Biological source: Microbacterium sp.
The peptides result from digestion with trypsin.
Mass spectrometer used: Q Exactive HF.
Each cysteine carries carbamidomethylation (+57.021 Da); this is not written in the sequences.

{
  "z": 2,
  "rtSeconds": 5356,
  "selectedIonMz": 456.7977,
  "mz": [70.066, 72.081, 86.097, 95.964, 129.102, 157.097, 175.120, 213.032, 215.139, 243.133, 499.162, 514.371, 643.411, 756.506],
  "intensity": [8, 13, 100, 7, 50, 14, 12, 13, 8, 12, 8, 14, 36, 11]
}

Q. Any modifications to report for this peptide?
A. No, none to report.

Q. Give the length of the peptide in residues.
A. The peptide has 8 residues.

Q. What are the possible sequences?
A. GVIELLLR
Posterior probability: 99%

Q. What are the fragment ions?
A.
imm V 72.08
imm L/I 86.10
a2 129.10
b2 157.10
y1 175.12
int IE-CO 215.14
int IE 243.13
y4 514.37
y5 643.41
y6 756.51

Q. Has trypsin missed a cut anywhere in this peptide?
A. It has none.

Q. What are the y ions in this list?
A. y1, y4, y5 and y6.